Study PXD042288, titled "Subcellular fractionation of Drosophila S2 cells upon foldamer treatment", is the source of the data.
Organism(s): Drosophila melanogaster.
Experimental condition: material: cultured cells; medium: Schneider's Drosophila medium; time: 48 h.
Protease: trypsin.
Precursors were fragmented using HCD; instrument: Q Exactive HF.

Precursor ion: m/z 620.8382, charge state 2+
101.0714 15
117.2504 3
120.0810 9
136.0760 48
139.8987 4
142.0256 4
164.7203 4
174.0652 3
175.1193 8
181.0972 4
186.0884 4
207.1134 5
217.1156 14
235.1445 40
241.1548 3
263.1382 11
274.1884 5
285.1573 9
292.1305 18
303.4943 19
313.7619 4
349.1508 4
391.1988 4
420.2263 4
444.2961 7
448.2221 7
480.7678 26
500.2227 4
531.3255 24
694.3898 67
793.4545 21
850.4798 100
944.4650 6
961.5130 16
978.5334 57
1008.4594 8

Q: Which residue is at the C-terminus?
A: Arginine, symbol R.

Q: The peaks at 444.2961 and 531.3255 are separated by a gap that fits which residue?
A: The gap is 87.0294, which matches serine (S), residue mass 87.0320.

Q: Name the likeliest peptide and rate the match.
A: {"VYQGVYSVAVR": 0.99}

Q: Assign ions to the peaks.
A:
- imm. Q, 101.0714
- imm. Y, 136.0760
- y1, 175.1193
- int QG, 186.0884
- a2, 235.1445
- b2, 263.1382
- y2, 274.1884
- int QGV, 285.1573
- int YQ, 292.1305
- int YQG, 349.1508
- b3, 391.1988
- a4, 420.2263
- y4, 444.2961
- b4, 448.2221
- y9-H2O(2+), 480.7678
- y5, 531.3255
- y6, 694.3898
- y7, 793.4545
- y8, 850.4798
- y9-NH3, 961.5130
- y9, 978.5334